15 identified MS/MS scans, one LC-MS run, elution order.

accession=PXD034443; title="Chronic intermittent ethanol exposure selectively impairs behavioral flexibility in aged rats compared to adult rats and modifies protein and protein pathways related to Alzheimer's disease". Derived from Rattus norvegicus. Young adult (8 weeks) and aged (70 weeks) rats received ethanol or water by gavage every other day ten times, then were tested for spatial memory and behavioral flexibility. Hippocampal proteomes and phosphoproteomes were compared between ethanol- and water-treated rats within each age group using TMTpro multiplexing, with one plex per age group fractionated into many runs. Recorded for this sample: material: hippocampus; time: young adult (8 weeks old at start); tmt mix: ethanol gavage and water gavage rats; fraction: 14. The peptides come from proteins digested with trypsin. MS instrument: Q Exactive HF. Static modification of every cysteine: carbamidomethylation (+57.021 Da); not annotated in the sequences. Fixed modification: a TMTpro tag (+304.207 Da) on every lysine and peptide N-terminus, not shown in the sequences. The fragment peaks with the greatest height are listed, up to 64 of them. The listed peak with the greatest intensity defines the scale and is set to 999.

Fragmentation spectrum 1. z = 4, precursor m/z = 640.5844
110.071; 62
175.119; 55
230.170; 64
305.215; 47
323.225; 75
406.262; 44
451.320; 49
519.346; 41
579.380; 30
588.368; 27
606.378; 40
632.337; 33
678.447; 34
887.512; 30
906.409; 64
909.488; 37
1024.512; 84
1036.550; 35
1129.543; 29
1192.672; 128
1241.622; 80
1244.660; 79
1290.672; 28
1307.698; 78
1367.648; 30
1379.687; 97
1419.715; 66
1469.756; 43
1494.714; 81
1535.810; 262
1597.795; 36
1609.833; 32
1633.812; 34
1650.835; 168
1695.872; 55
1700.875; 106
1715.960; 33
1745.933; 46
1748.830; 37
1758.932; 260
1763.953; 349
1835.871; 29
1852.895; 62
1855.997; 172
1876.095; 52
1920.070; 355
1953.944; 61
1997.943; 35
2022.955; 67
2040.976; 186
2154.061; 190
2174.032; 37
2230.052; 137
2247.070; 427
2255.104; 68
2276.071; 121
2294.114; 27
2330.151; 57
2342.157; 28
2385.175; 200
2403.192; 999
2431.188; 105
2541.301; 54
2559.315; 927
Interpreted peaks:
175.12,y1+ +R
1192.67,y7+
1307.70,y8+ +D
1535.81,y10+ +VE
1650.84,y11+ +D
1852.90,y13+ +SD
1953.94,y14+ +T
2040.98,y15+ +S
2154.06,y16+ +L
406.26,b1+ +T
519.35,b2+ +L
606.38,b3+ +S
909.49,b6+ +TSD
1024.51,b7+ +D
1367.65,b10+ +VED
1290.67,y8-NH3+
1419.72,y9-NH3+
1633.81,y11-NH3+
1835.87,y13-NH3+
2022.96,y15-H2O+
588.37,b3-H2O+
1748.83,b13-H2O+
2559.32,prec+
305.22,tag ion
Candidate: TLSTSDDVEDRENEKGR (confidence 99%)

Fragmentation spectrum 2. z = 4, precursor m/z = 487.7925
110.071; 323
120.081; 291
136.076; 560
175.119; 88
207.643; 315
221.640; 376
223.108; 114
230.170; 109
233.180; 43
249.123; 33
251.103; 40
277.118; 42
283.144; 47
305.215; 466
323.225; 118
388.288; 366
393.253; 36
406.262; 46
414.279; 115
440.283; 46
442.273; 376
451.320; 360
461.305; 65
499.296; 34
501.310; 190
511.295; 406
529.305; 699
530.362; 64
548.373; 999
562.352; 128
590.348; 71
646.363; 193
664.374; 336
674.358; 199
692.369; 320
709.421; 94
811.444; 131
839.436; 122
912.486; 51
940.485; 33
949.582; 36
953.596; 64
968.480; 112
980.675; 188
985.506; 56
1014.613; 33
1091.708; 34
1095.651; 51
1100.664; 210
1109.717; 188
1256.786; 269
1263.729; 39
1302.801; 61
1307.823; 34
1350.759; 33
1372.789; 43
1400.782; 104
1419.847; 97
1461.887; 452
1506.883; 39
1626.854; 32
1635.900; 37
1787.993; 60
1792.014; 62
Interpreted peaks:
451.32,y1+ +K
548.37,y2+ +P
980.68,y3+ +K
1109.72,y4+ +E
1256.79,y5+ +F
1419.85,y6+ +Y
1506.88,y7+ +S
442.27,b1+ +H
221.64,b1++
529.31,b2+ +S
692.37,b3+ +Y
839.44,b4+ +F
968.48,b5+ +E
1400.78,b6+ +K
530.36,y2-H2O+
1091.71,y4-H2O+
511.30,b2-H2O+
674.36,b3-H2O+
414.28,a1+
501.31,a2+
664.37,a3+
811.44,a4+
940.49,a5+
1372.79,a6+
223.11,int SY-CO
249.12,int FE-CO
251.10,int SY
277.12,int FE
562.35,int EK
709.42,int FEK
110.07,immonium H
120.08,immonium F
136.08,immonium Y
305.22,tag ion
Candidate: HSYFEKPK (confidence 99%)

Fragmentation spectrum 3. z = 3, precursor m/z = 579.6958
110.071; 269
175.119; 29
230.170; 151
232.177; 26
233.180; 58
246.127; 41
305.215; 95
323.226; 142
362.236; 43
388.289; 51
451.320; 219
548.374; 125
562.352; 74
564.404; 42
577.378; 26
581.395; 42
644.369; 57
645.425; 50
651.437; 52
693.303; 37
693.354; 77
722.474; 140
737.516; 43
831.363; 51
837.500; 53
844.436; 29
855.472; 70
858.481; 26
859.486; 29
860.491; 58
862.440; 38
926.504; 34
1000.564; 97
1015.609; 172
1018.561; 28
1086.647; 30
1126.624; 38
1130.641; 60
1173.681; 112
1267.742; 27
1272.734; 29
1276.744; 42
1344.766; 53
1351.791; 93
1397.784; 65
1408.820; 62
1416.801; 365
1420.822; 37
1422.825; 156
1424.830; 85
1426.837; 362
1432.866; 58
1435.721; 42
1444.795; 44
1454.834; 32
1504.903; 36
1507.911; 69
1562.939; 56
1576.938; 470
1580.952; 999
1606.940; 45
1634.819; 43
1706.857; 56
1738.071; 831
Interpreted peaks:
451.32,y1+ +K
564.40,y2+ +L
651.44,y3+ +S
722.47,y4+ +A
837.50,y5+ +D
1000.56,y6+ +Y
737.52,b1+ +K
1015.61,b3+ +YD
1086.65,b4+ +A
1173.68,b5+ +S
305.22,tag ion
Candidate: KYDASLK (confidence 90%)

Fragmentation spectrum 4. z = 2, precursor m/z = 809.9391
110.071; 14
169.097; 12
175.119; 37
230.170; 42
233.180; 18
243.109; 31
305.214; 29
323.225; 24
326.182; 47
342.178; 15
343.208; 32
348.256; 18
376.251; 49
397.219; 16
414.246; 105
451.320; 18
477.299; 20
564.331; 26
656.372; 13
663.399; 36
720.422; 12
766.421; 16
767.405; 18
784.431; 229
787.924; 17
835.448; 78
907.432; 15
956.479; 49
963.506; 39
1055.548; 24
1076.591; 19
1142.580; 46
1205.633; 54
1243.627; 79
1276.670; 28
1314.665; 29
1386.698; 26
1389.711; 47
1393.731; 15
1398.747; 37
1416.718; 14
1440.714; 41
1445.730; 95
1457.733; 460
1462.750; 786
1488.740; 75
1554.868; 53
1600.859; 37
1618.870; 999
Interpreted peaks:
175.12,y1+ +R
343.21,y3+ +PA
414.25,y4+ +A
656.37,y6+ +LE
784.43,y7+ +Q
956.48,y9+ +GD
1055.55,y10+ +V
1142.58,y11+ +S
1243.63,y12+ +T
376.25,b1+ +A
477.30,b2+ +T
564.33,b3+ +S
663.40,b4+ +V
720.42,b5+ +G
835.45,b6+ +D
963.51,b7+ +Q
1076.59,b8+ +L
1205.63,b9+ +E
1276.67,b10+ +A
326.18,y3-NH3+
397.22,y4-NH3+
766.42,y7-H2O+
767.41,y7-NH3+
348.26,a1+
1618.87,prec+
305.21,tag ion
Candidate: ATSVGDQLEAPAR (confidence 99%)

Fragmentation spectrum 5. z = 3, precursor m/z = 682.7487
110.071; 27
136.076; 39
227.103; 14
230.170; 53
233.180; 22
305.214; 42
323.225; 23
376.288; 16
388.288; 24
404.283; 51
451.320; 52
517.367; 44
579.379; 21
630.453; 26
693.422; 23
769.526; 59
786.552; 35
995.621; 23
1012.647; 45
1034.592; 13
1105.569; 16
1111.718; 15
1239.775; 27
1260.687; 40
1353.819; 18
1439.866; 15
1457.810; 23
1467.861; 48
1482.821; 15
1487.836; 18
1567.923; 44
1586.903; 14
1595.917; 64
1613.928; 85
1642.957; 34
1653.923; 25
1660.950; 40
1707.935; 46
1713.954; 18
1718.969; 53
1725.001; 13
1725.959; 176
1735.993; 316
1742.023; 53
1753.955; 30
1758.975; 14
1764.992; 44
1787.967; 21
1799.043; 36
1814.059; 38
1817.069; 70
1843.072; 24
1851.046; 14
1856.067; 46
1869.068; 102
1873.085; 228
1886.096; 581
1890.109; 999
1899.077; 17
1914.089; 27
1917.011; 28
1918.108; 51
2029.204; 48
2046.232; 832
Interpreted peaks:
451.32,y1+ +K
579.38,y2+ +Q
693.42,y3+ +N
1034.59,y6+ +VQN
1260.69,y8+ +PE
1642.96,y11+ +LIR
404.28,b1+ +V
517.37,b2+ +L
630.45,b3+ +I
786.55,b4+ +R
1012.65,b6+ +PE
1111.72,b7+ +V
1239.78,b8+ +Q
1353.82,b9+ +N
1467.86,b10+ +N
1595.92,b11+ +Q
769.53,b4-NH3+
995.62,b6-NH3+
376.29,a1+
1439.87,a10+
1567.92,a11+
2046.23,prec+
305.21,tag ion
Candidate: VLIRPEVQNNQK (confidence 90%)

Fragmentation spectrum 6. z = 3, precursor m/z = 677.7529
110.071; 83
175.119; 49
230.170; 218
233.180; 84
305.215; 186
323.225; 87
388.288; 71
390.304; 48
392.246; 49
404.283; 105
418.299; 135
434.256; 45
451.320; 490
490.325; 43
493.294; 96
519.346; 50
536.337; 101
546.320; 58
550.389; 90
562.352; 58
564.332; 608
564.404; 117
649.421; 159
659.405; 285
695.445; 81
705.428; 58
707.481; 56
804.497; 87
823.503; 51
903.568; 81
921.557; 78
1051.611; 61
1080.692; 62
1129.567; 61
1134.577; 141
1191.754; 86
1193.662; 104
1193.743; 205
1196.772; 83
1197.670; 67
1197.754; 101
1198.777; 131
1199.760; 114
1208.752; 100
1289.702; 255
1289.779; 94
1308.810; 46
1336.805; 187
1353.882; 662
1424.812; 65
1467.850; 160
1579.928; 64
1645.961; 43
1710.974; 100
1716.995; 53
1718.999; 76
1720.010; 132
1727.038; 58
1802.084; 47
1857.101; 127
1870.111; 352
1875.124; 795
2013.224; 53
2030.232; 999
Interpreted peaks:
451.32,y1+ +K
564.40,y2+ +I
695.45,y3+ +M
823.50,y4+ +Q
434.26,b1+ +E
490.33,b3++ +KL
1080.69,b4+ +T
1208.75,b5+ +Q
1336.81,b6+ +Q
1467.85,b7+ +M
1308.81,a6+
305.22,tag ion
Candidate: EKLTQQMIK (confidence 90%)

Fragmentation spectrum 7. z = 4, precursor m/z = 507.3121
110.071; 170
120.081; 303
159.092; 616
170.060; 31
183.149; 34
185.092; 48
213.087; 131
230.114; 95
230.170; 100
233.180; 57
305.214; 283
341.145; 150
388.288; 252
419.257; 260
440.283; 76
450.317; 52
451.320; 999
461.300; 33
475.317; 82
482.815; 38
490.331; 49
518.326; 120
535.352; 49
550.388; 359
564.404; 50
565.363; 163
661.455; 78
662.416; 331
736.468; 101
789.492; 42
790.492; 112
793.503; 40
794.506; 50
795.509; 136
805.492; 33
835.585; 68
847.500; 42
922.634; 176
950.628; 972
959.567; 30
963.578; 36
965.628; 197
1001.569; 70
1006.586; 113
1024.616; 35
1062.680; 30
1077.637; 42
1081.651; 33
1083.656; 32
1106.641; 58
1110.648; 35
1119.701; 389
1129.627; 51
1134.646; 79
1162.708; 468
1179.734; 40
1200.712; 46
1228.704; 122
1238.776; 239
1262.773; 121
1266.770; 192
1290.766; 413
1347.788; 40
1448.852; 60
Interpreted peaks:
451.32,y1+ +K
550.39,y2+ +V
736.47,y3+ +W
419.26,b1+ +N
518.33,b2+ +V
950.63,b3+ +K
1162.71,b5+ +PD
1290.77,b6+ +Q
847.50,y4-NH3+
490.33,a2+
922.63,a3+
1262.77,a6+
185.09,int PD-CO
213.09,int PD
341.15,int PDQ
159.09,immonium W
305.21,tag ion
Candidate: NVKPDQWVK (confidence 99%)

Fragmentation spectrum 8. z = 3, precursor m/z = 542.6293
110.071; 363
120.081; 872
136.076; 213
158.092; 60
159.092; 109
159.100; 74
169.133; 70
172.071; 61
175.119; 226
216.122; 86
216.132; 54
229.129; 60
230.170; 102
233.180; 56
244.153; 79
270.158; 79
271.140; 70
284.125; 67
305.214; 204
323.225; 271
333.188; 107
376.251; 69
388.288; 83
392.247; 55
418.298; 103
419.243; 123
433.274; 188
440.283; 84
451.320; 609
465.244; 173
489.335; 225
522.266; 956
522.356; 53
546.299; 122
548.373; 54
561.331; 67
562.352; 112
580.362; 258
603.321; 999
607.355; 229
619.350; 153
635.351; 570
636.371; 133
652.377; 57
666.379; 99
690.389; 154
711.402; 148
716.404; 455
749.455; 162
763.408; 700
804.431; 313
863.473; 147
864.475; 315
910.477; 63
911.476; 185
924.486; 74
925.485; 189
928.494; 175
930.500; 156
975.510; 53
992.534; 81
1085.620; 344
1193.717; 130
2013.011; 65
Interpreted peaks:
175.12,y1+ +R
333.19,y3+ +AS
546.30,y5+ +NV
603.32,y6+ +G
716.40,y7+ +L
863.47,y8+ +F
465.24,b1+ +C
522.27,b2+ +G
635.35,b3+ +L
763.41,b4+ +Q
910.48,b5+ +F
158.09,y1-NH3+
607.36,a3+
172.07,int GN
271.14,int GNV
120.08,immonium F
305.21,tag ion
Candidate: CGLQFLGNVASR (confidence 99%)

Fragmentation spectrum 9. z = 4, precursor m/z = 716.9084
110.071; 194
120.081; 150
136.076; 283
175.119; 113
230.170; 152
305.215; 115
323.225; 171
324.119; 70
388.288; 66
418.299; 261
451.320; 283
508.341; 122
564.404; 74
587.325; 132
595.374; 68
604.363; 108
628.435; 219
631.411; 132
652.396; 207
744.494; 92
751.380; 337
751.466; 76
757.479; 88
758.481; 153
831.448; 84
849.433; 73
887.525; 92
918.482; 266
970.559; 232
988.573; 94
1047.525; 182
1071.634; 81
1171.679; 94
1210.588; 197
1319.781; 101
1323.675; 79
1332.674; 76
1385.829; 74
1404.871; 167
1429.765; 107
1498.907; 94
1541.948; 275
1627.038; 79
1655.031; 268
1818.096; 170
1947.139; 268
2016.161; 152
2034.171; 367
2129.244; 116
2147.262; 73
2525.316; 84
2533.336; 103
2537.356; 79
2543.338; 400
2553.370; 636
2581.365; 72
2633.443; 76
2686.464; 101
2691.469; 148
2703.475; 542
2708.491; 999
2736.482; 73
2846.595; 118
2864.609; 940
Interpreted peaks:
175.12,y1+ +R
587.33,y5+
831.45,y7+ +LM
918.48,y8+ +S
1047.53,y9+ +E
1210.59,y10+ +Y
1323.68,y11+ +L
1541.95,b5+
1655.03,b6+ +L
1818.10,b7+ +Y
1947.14,b8+ +E
2034.17,b9+ +S
2147.26,b10+ +L
2016.16,b9-H2O+
2129.24,b10-H2O+
1627.04,a6+
2864.61,prec+
136.08,immonium Y
305.22,tag ion
Candidate: KKENELYESLMNIANR (confidence 99%)

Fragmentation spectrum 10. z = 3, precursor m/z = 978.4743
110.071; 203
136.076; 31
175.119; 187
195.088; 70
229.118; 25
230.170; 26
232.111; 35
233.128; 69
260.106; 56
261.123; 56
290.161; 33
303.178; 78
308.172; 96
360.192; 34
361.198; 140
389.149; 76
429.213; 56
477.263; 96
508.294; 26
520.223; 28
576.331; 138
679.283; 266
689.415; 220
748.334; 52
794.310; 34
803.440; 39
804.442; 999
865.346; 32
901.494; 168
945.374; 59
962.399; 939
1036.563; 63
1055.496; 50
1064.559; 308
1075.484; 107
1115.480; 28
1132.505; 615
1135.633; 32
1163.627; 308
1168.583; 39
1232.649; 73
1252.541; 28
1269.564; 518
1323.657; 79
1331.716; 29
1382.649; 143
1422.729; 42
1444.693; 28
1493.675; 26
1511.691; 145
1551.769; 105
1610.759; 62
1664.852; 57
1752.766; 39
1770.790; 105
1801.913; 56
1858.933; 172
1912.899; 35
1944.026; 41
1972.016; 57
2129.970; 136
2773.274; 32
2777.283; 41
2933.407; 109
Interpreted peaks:
175.12,y1+ +R
303.18,y2+ +Q
679.28,y5+ +CSE
794.31,y6+ +D
865.35,y7+ +A
962.40,y8+ +P
1075.48,y9+ +I
1132.51,y10+ +G
1269.56,y11+ +H
1382.65,y12+ +I
1511.69,y13+ +E
1610.76,y14+ +V
1770.79,y15+ +C
2129.97,y18+ +PYV
477.26,b2+ +GD
576.33,b3+ +V
689.42,b4+ +I
804.44,b5+ +D
901.49,b6+ +P
1064.56,b7+ +Y
1163.63,b8+ +V
1323.66,b9+ +C
1422.73,b10+ +V
1551.77,b11+ +E
1664.85,b12+ +I
1801.91,b13+ +H
1858.93,b14+ +G
1972.02,b15+ +I
389.15,y6-NH3++
945.37,y8-NH3+
1115.48,y10-NH3+
1252.54,y11-NH3+
1493.68,y13-H2O+
1752.77,y15-H2O+
1036.56,a7+
1135.63,a8+
1944.03,a15+
2933.41,prec+
195.09,int HG
229.12,int ID
232.11,int VC-CO
233.13,int PY-CO
260.11,int VC
261.12,int PY
308.17,int IHG
360.19,int PYV
520.22,int PYVC
748.33,int PYVCVE
110.07,immonium H
136.08,immonium Y
Candidate: GDVIDPYVCVEIHGIPADCSEQR (confidence 99%)

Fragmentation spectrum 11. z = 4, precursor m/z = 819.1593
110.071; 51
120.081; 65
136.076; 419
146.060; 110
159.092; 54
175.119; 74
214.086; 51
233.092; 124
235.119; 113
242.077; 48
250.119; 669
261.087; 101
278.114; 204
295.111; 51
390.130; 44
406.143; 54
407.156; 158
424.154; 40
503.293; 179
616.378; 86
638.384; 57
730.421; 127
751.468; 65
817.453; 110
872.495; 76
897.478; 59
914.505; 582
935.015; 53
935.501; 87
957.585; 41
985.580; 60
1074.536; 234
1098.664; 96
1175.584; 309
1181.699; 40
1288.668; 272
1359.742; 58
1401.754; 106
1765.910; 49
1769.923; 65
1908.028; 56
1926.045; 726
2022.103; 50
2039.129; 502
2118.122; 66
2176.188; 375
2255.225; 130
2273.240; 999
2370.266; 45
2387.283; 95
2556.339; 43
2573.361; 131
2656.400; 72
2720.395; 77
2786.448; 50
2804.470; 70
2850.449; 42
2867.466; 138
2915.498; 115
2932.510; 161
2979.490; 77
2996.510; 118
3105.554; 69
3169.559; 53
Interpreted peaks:
175.12,y1+ +R
503.29,y5+
616.38,y6+ +L
730.42,y7+ +N
817.45,y8+ +S
914.51,y9+ +P
1074.54,y10+ +C
1175.58,y11+ +T
1288.67,y12+ +L
1401.75,y13+ +I
897.48,y9-NH3+
406.14,int EFM(+15.99)-H2O
424.15,int EFM(+15.99)
110.07,immonium H
120.08,immonium F
136.08,immonium Y
159.09,immonium W
Candidate: NYEFM(+15.99)WNPHLGYILTCPSNLGTGLR (confidence 90%)

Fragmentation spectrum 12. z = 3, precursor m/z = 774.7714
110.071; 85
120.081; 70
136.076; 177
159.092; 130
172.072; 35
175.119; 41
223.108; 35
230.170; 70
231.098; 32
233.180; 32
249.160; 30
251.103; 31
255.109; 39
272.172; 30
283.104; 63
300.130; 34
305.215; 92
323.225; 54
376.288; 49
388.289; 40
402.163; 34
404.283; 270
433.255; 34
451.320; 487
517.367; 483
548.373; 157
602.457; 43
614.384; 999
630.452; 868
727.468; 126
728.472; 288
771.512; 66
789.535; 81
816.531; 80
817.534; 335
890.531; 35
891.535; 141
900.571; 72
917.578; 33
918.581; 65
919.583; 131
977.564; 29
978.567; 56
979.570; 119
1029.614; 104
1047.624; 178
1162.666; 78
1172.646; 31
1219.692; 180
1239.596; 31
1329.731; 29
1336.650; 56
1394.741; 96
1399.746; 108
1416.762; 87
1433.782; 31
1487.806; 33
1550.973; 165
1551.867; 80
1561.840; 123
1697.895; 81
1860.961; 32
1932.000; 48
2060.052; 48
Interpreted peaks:
451.32,y1+ +K
614.38,y2+ +Y
727.47,y3+ +I
890.53,y4+ +Y
977.56,y5+ +S
404.28,b1+ +V
517.37,b2+ +I
630.45,b3+ +I
816.53,b4+ +W
917.58,b5+ +T
376.29,a1+
602.46,a3+
172.07,int NG
223.11,int SY-CO
231.10,int TE
251.10,int SY
300.13,int NGQ
402.16,int TENG
136.08,immonium Y
159.09,immonium W
305.22,tag ion
Candidate: VIIWTENGQSYIYK (confidence 99%)

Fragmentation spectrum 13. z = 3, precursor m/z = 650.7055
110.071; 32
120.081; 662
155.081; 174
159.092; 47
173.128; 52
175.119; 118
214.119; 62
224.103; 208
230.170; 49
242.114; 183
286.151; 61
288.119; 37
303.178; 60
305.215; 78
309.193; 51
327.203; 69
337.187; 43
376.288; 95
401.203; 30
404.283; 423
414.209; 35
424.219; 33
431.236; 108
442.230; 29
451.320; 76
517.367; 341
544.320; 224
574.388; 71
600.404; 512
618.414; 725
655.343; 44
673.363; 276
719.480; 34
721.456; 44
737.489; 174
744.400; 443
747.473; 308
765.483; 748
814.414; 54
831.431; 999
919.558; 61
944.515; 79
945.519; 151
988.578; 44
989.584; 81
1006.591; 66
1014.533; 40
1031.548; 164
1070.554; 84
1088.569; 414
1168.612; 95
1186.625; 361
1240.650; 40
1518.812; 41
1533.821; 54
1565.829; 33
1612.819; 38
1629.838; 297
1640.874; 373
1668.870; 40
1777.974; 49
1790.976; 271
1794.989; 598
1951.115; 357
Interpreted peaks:
175.12,y1+ +R
303.18,y2+ +Q
431.24,y3+ +Q
544.32,y4+ +L
673.36,y5+ +E
337.19,y5++
744.40,y6+ +A
831.43,y7+ +S
944.52,y8+ +L
1031.55,y9+ +S
1088.57,y10+ +G
404.28,b1+ +V
517.37,b2+ +I
618.41,b3+ +T
765.48,b4+ +F
919.56,b6+ +PG
1006.59,b7+ +S
286.15,y2-NH3+
414.21,y3-NH3+
1070.55,y10-H2O+
600.40,b3-H2O+
747.47,b4-H2O+
988.58,b7-H2O+
376.29,a1+
737.49,a4+
155.08,int PG
224.10,int PGS-H2O
242.11,int PGS
288.12,int SAE
401.20,int LSAE
442.23,int AELQ
120.08,immonium F
305.22,tag ion
Candidate: VITFPGSLSAELQQR (confidence 99%)

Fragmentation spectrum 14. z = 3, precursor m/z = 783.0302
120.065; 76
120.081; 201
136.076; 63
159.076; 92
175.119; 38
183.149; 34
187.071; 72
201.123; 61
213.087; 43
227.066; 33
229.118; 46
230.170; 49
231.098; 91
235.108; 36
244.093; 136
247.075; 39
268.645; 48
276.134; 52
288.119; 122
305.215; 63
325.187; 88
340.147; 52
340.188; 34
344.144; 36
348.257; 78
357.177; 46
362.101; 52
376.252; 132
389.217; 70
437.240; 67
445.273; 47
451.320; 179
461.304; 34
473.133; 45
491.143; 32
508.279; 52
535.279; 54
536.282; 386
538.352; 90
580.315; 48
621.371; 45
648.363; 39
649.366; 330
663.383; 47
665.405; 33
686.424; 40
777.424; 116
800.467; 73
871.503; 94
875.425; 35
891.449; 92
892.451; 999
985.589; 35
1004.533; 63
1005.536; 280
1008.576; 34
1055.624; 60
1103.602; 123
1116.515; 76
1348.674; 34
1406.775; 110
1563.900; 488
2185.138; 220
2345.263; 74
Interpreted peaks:
120.07,y1+ +T
376.25,b1+ +A
536.28,b2+ +C
649.37,b3+ +L
777.42,b4+ +Q
892.45,b5+ +D
1005.54,b6+ +L
1348.67,b9+ +VED
231.10,y2-H2O+
288.12,y3-H2O+
875.43,b5-NH3+
348.26,a1+
621.37,a3+
159.08,int TG
187.07,int GE
201.12,int DL-CO
229.12,int DL
244.09,int QD
247.08,int DM
276.13,int FQ
344.14,int VED
357.18,int LQD
362.10,int DMD
491.14,int EDMD
120.08,immonium F
305.22,tag ion
Candidate: ACLQDLVEDMDFQATGET (confidence 90%)

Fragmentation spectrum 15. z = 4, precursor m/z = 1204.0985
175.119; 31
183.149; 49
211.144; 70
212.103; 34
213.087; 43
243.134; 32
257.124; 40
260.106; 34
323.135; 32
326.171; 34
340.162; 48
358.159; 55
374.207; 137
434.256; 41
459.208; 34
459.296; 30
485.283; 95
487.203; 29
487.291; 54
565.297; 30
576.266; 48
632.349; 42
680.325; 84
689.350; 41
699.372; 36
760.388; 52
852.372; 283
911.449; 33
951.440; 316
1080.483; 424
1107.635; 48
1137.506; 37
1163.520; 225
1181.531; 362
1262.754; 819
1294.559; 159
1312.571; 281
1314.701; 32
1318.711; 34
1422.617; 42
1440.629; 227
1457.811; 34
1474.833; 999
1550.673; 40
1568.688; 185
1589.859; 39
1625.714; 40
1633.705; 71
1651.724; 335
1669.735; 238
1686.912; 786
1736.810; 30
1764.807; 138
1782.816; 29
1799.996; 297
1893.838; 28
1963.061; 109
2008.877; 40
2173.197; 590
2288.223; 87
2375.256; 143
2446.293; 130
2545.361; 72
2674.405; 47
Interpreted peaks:
175.12,y1+ +R
485.28,y4+ +PVN
632.35,y5+ +F
1262.75,y8+ +PTK
1474.83,y10+ +PD
1589.86,y11+ +D
1686.91,y12+ +P
1800.00,y13+ +L
1963.06,y14+ +Y
2173.20,y16+ +PL
2288.22,y17+ +D
2375.26,y18+ +S
2446.29,y19+ +A
2545.36,y20+ +V
2674.41,y21+ +E
434.26,b1+ +E
565.30,b2+ +M
680.33,b3+ +D
852.37,b5+ +GD
951.44,b6+ +V
1080.48,b7+ +E
1181.53,b8+ +T
1312.57,b9+ +M
1440.63,b10+ +Q
1568.69,b11+ +Q
1669.74,b12+ +T
1782.82,b13+ +I
1457.81,y10-NH3+
1163.52,b8-H2O+
1294.56,b9-H2O+
1422.62,b10-H2O+
1550.67,b11-H2O+
1651.72,b12-H2O+
1764.81,b13-H2O+
1893.84,b14-H2O+
2008.88,b15-H2O+
183.15,int PL-CO
211.14,int PL
213.09,int DP
243.13,int IE
257.12,int QQ
260.11,int MQ
326.17,int DPL
358.16,int IED
374.21,int PLY
459.21,int TIED
487.20,int EDLE
487.29,int PLYL
699.37,int PLYLPD
Candidate: EMDGDVETMQQTIEDLEVASDPLYLPDPDPTKFPVNR (confidence 99%)